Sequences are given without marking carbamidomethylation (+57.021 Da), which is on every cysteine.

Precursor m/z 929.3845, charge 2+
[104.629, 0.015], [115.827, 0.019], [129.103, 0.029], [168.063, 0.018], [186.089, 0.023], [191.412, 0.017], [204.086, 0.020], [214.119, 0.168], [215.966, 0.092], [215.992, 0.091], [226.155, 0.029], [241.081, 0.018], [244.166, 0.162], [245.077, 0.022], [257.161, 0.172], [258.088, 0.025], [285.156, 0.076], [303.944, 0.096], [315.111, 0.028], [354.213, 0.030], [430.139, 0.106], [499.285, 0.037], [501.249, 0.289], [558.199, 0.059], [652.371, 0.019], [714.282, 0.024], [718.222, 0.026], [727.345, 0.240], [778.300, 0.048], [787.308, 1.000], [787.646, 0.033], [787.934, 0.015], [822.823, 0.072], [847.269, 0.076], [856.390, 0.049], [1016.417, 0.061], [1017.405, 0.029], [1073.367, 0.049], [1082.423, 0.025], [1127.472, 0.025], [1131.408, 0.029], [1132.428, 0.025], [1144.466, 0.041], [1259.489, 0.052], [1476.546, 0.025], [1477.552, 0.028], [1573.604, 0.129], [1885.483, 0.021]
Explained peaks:
129.10  a2
214.12  b3
226.16  y2-H2O
244.17  y2
257.16  a4
258.09  int PC
285.16  b4
315.11  int PGC
430.14  int PGCD
501.25  y4
558.20  int PGCDQ
714.28  b8
718.22  int PGCDQC
727.35  y6
778.30  y13-H2O++
787.31  y13++
822.82  y14++
856.39  y7
1016.42  y8
1131.41  b11
1144.47  y9
1259.49  y10
1476.55  y12
1477.55  y12 isotope
1573.60  y13
Peptide call: VGGAPGCDQCEPEPCPK, probability 99%
Precursor mass error: +2.8 ppm
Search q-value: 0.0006
Organism: Mus musculus
Stretches of unproven order: V1-G3, G6-C7, P12-E13, P14-C15, P16-K17

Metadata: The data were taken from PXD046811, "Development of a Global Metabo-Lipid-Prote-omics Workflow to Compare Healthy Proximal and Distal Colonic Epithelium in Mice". Organism: Mus musculus. The sample: genotype: wild type; health: healthy. Digestion protease: trypsin. Mass spectrometer Q Exactive HF-X, fragmentation HCD.